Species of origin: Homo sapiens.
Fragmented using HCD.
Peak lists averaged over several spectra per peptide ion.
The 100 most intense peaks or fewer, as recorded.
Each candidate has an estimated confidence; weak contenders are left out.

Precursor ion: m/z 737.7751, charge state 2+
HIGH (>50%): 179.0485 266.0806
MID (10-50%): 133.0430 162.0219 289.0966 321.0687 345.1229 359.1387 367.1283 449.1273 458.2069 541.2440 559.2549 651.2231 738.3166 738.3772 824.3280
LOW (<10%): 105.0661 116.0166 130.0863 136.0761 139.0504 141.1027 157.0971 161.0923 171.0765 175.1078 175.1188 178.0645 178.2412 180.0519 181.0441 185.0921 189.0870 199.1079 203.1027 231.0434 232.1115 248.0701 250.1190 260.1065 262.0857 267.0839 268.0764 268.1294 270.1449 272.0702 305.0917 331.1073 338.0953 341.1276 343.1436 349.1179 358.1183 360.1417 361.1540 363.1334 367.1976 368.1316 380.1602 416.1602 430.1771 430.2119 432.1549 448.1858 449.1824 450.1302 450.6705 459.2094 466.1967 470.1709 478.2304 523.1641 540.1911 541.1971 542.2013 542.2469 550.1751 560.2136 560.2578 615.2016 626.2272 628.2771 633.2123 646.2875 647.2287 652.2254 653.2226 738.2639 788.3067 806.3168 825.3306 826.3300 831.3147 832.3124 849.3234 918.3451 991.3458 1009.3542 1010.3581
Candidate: TTC[Carbamidomethyl]C[Carbamidomethyl]QPTC[Carbamidomethyl]VTSC[Carbamidomethyl] [high, 99%]
Molecular formula: C54H91N17O23S4
Fragment ions: 179.0485: y1 +C[Carbamidomethyl], 266.0806: y2 +S, 367.1283: y3 +T, 466.1967: y4 +V, 626.2272: y5 +C[Carbamidomethyl], 824.3280: y7 +PT, 203.1027: b2 +TT, 363.1334: b3 +C[Carbamidomethyl], 523.1641: b4 +C[Carbamidomethyl], 651.2231: b5 +Q, 849.3234: b7 +PT, 1009.3542: b8 +C[Carbamidomethyl], 248.0701: y2-18, 349.1179: y3-18, 448.1858: y4-18, 806.3168: y7-18, 185.0921: b2-18, 345.1229: b3-18, 633.2123: b5-18, 831.3147: b7-18, 991.3458: b8-18, 175.1078: a2, 161.0923: internal TS-28, 171.0765: internal TS-18, 189.0870: internal TS, 199.1079: internal PT, 232.1115: internal C[Carbamidomethyl]V-28, 260.1065: internal C[Carbamidomethyl]V, 262.0857: internal TC[Carbamidomethyl], 289.0966: internal C[Carbamidomethyl]Q, 321.0687: internal C[Carbamidomethyl]C[Carbamidomethyl], 341.1276: internal PTC[Carbamidomethyl]-18, 343.1436: internal TC[Carbamidomethyl]V-18, 359.1387: internal PTC[Carbamidomethyl], 361.1540: internal TC[Carbamidomethyl]V, 449.1273: internal C[Carbamidomethyl]C[Carbamidomethyl]Q, 458.2069: internal PTC[Carbamidomethyl]V, 550.1751: internal TC[Carbamidomethyl]C[Carbamidomethyl]Q, 559.2549: internal PTC[Carbamidomethyl]VT, 646.2875: internal PTC[Carbamidomethyl]VTS, 133.0430: imm C(cam), 180.0519: y1 M+1, 267.0839: y2 M+1, 360.1417: internal PTC[Carbamidomethyl] M+1, 368.1316: y3 M+1, 450.1302: internal C[Carbamidomethyl]C[Carbamidomethyl]Q M+1, 459.2094: internal PTC[Carbamidomethyl]V M+1, 560.2578: internal PTC[Carbamidomethyl]VT M+1, 652.2254: b5 M+1, 653.2226: b5 M+2, 825.3306: y7 M+1, 826.3300: y7 M+2, 832.3124: b7-18 M+1, 1010.3581: b8 M+1